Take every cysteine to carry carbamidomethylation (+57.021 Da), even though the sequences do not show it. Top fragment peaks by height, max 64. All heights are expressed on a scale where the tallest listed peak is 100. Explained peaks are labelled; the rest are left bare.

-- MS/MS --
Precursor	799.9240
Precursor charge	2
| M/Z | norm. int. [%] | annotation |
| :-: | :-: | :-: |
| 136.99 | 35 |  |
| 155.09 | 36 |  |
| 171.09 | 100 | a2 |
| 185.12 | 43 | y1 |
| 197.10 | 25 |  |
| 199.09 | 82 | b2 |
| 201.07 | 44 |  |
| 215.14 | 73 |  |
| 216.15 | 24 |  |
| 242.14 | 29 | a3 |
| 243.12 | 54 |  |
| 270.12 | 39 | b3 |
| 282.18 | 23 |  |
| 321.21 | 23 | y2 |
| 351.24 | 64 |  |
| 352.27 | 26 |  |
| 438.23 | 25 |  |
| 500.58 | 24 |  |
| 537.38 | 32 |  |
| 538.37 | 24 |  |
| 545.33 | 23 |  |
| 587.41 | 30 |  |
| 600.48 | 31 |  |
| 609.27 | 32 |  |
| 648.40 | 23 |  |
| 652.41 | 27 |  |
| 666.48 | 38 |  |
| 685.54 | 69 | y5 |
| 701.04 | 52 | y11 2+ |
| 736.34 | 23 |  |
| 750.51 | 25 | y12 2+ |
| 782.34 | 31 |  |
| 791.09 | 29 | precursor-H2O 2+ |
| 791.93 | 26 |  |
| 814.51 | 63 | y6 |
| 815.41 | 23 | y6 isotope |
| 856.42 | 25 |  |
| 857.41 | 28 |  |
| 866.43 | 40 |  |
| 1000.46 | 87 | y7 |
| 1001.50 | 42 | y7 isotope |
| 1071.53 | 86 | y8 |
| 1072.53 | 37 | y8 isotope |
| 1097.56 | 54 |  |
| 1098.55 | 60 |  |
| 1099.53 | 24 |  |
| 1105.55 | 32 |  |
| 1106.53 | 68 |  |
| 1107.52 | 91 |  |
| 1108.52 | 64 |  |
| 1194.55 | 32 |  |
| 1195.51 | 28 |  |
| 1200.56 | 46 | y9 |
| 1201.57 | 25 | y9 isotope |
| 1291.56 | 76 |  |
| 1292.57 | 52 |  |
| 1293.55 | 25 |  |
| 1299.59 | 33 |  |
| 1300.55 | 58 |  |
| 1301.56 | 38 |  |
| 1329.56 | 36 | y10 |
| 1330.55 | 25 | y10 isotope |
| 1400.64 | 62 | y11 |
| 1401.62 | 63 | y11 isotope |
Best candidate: VVAEEAWENHLK(+8)R(+10)
Chance of being right: 99%
Mods: a heavy SILAC label on K12 and a heavy SILAC label on R13; Formula: C58[13C]12H109N15[15N]6O21; Explained intensity: 40%; Bonds covered: 10 of 12; Order taken from the database: N9-L11

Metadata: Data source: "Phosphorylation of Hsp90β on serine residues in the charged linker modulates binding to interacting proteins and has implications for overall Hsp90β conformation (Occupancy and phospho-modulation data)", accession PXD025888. Taxon: Homo sapiens. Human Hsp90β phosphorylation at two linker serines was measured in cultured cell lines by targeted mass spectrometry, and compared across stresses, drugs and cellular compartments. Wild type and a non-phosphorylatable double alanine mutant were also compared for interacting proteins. For these measurements the instrument was Orbitrap Fusion. Expect fragment mass errors of up to 0.5 m/z.